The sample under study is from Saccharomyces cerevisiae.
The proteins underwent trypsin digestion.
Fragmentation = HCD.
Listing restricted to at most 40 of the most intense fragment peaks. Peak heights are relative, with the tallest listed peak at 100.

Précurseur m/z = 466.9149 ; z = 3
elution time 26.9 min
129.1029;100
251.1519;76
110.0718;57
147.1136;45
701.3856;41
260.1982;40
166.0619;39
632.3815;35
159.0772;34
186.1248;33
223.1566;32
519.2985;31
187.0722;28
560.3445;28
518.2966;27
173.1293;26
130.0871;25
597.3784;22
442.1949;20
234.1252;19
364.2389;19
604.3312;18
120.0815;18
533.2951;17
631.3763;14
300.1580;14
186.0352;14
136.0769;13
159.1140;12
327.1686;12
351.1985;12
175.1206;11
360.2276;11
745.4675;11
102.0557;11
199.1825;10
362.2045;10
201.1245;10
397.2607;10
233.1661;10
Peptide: TGSVDENVSIHLK
Est. probability: 90%
Explained intensity: 39%
Cleavages seen: 5 of 12
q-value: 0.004
From protein: 2-oxoglutarate dehydrogenase, mitochondrial (KGD1, P20967)
Position in protein: 112-124
Peptide ends: one end was not made by the enzyme
Peaks accounted for:
129.1029	y1-H2O
110.0718	imm(H)
147.1136	y1
260.1982	y2
159.0772	b2
130.0871	y1-NH3
597.3784	y5
442.1949	b5-H2O
364.2389	internal IHL
327.1686	b4-H2O
102.0557	imm(E)
397.2607	y3